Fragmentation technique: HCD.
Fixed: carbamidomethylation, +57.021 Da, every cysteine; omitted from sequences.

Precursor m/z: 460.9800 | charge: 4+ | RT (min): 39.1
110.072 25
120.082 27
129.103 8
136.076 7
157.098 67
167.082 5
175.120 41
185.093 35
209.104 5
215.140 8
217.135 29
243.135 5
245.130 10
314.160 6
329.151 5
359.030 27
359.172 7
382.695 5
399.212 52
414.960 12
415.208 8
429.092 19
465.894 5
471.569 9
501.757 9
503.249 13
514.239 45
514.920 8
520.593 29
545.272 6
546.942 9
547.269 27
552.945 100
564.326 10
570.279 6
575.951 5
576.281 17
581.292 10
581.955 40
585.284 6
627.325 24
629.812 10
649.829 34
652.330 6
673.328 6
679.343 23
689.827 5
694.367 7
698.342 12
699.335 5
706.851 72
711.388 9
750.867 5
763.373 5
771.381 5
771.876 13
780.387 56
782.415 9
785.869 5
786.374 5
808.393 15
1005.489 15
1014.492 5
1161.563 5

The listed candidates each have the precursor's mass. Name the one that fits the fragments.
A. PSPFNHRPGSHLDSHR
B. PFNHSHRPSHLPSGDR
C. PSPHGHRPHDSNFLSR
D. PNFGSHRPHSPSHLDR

PSPFNHRPGSHLDSHR, candidate A. Matches among the b and y ions: 15 for A, 6 for B, 6 for C and 5 for D.

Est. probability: 99%
Fragment annotation:
| m/z | ion |
|---|---|
| 552.945 | y(14)^3 |
| 706.851 | y(12)^2 |
| 157.098 | a(2) |
| 780.387 | y(13)^2 |
| 399.212 | y(3) |
| 514.239 | y(4) |
| 175.120 | y(1) |
| 581.955 | y(15)^3 |
| 185.093 | b(2) |
| 649.829 | y(11)^2 |
| 217.135 | int. PF-CO |
| 520.593 | y(13)^3 |
| 120.082 | Imm-F |
| 110.072 | Imm-H |
| 627.325 | y(5) |
| 1005.489 | y(9) |
| 503.249 | y(9)^2 |
| 771.876 | y(13)-NH3^2 |
| 414.960 | y(14)^4 |
| 698.342 | y(12)-NH3^2 |
| 245.130 | int. PF |
| 471.569 | y(12)^3 |
| 415.208 | y(14)^4+i |
| 359.172 | int. PFN |
| 652.330 | int. PFNHR |
| 167.082 | b(2)-H2O |
| 771.381 | y(13)-H2O^2 |
| 382.695 | y(6)^2 |